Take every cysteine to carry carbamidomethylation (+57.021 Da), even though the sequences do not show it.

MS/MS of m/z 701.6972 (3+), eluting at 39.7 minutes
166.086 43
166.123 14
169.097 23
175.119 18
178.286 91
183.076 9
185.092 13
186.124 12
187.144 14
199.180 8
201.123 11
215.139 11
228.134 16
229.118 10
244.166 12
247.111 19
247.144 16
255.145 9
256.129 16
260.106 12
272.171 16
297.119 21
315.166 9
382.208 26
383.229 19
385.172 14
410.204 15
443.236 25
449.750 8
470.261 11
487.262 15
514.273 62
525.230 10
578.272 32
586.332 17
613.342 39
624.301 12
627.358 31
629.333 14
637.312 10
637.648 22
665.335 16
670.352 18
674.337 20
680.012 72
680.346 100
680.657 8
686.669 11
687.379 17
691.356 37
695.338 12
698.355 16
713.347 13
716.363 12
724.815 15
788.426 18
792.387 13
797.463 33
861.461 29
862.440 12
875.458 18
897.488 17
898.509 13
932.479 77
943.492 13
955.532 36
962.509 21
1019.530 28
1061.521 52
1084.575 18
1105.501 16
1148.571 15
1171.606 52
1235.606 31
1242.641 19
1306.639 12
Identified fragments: y1 +R 175.119, y2 +P 272.171, y4 +NT 487.262, y5 +V 586.332, y6 +T 687.379, y7 +T 788.426, y8 +S 875.458, y9 +G 932.479, y10 +E 1061.521, b2 +VM[Oxidation] 247.111, b6 629.333, b7 +S 716.363, b9 +IN 943.492, b11 +VE 1171.606, y2-NH3 255.145, y6-NH3 670.352, b7-H2O 698.355, internal-SIN 315.166, internal-PSVV 383.229, internal-PSVVS 470.261
Putative peptide: VM[Oxidation]PSVVSINVEGSTTVNTPR
Confidence: secure, 99%
Modifications: oxidation on M2 | Formula: C88H151N25O32S | Mass error: +1.0 ppm | From protein: Periplasmic serine endoprotease DegP (degP, P0C0V1) | Position in protein: 48-67 | Taxon: Escherichia coli | Measured neutral mass: 2102.070 Da | Residues whose order the peaks leave open: V1-M2, P3-V6, I8-N9, N17-T18

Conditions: Origin (species): Escherichia coli. Sample details: run type: fraction series; strain: K12; material: affinity pull-down eluate from cell lysate; genotype: SPA-tagged nusG; treatment: anti-FLAG pull-down, bait NusG; extract: sulfo-SDA crosslinked tryptic peptides, peptide size exclusion fraction; fraction: SEC fraction 08. Digest: trypsin. Tandem mass spectra were obtained on Orbitrap Fusion Lumos.